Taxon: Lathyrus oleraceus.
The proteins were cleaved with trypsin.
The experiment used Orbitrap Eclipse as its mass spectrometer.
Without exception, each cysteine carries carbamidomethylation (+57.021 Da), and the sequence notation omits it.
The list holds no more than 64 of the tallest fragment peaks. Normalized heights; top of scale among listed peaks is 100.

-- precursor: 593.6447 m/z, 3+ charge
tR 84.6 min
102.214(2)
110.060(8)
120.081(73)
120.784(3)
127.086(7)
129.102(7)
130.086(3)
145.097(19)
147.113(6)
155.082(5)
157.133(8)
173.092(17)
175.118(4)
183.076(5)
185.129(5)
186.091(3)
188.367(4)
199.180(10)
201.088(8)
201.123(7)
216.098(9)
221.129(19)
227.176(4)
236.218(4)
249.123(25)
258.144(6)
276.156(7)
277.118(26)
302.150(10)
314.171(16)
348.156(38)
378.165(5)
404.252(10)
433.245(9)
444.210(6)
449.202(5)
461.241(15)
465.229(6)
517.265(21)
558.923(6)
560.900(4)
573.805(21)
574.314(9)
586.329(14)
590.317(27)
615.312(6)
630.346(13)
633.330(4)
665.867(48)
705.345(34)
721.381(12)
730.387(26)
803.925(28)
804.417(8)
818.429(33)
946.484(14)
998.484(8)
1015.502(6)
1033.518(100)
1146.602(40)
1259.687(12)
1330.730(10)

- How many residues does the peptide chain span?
  Residues: 16.

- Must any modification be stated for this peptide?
  No reportable modification.

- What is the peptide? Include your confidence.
  1) ATFEALISQLDGEKEK 0.99

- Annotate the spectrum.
  1033.518 y_9, 120.081 F immonium, 665.867 y_12^2, 1146.602 y_10, 348.156 internal-FEA, 705.345 y_6, 818.429 y_7, 803.925 y_14^2, 590.317 y_5, 730.387 y_13^2, 277.118 internal-FE, 249.123 internal-TF, 517.265 y_9^2, 573.805 y_10^2, 221.129 internal-TF-28, 145.097 a_2, 173.092 b_2, 314.171 internal-EAL, 461.241 internal-FEAL, 946.484 y_8, 630.346 y_11^2, 721.381 y_13-18^2, 1259.687 y_11, 199.180 internal-LI-28, 404.252 y_3, 302.150 b_3-18, 1330.730 y_12, 216.098 internal-SQ, 157.133 internal-AL-28, 201.088 internal-EA, 129.102 y_1-18, 276.156 y_2, 201.123 internal-IS, 1015.502 y_9-18, 615.312 b_6-18, 444.210 internal-SQLD, 258.144 y_2-18, 147.113 y_1, 465.229 y_8-17^2, 378.165 internal-TFE, 449.202 b_4, 185.129 internal-AL, 155.082 b_2-18, 183.076 internal-EA-18, 633.330 b_6, 227.176 internal-LI, 130.086 y_1-17